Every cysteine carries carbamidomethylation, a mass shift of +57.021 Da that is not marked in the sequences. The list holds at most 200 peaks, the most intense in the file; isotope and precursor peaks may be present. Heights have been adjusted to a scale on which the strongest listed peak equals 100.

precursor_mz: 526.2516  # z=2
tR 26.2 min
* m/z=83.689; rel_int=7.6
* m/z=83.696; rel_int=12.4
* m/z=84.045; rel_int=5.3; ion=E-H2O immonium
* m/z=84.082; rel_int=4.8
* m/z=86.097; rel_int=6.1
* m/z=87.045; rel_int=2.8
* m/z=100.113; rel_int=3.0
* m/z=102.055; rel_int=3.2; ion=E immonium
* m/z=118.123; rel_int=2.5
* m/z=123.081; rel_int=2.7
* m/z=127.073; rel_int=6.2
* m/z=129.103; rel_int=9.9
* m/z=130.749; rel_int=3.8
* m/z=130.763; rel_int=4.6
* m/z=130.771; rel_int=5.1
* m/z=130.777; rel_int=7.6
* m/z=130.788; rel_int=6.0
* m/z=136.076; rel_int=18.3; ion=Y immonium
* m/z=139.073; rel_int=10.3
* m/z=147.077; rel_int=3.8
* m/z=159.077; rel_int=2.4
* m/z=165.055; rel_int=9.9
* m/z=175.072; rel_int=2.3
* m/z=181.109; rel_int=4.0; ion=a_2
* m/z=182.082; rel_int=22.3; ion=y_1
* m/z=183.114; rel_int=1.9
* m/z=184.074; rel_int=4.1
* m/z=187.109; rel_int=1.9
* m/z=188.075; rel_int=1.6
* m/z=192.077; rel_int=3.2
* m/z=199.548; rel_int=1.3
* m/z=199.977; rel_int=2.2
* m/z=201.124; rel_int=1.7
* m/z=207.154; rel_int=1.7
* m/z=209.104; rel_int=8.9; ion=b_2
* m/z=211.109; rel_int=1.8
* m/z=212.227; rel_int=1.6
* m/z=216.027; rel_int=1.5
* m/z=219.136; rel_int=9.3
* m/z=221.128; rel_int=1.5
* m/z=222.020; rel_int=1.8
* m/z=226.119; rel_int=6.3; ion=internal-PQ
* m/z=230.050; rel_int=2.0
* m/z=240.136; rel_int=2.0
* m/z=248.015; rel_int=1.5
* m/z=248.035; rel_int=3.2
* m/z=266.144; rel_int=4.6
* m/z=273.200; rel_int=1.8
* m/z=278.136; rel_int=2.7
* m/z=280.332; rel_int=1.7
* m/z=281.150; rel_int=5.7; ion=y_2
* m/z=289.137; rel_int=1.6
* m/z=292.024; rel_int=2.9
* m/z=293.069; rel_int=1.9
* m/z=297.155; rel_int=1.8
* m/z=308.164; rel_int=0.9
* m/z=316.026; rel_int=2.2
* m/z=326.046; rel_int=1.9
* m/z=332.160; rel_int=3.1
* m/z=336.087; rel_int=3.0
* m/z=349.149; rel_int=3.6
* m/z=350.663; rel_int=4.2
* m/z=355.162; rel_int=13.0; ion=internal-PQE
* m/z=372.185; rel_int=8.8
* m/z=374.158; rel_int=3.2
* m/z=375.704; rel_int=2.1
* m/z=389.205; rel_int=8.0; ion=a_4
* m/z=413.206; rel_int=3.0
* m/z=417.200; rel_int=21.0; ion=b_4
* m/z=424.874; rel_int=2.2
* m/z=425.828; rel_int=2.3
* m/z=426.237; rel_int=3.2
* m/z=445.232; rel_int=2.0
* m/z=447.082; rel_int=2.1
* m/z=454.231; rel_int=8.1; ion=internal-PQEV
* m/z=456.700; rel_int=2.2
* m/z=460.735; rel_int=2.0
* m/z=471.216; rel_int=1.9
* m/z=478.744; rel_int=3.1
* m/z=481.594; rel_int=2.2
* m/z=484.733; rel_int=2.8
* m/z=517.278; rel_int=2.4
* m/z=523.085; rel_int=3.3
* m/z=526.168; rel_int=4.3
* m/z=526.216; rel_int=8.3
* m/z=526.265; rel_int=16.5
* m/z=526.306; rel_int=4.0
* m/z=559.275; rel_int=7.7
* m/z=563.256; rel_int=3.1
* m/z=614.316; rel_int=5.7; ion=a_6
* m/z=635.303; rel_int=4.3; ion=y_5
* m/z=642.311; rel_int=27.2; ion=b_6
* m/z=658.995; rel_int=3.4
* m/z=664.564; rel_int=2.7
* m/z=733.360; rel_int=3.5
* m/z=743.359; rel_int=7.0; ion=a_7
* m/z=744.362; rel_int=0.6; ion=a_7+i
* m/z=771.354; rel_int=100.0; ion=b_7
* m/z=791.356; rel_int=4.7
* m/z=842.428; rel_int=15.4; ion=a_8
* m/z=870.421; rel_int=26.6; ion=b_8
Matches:
1) AHAHPQEVY (prob. 0.99)
Mods: none | Molecular formula: C47H66N14O14 | Precursor error: +0.3 ppm | Explained intensity: 51% | Protein: Zinc transporter ZIP6 (SLC39A6, Q13433) | Residues: 520-528 | Order taken from the database: A1-H2, A3-H4, P5-Q6

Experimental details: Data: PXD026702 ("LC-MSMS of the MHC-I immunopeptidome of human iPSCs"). The origin of the sample is Homo sapiens. Sample conditions: strain: Fibro-iPSC; material: cells; treatment: interferon gamma; dose: 40 ng/mL; time: 72 hours; extract: MHC class I immunoprecipitation (W6/32). Peptides analyzed as is, no protease digest. Measurements were performed with Q Exactive HF as the instrument.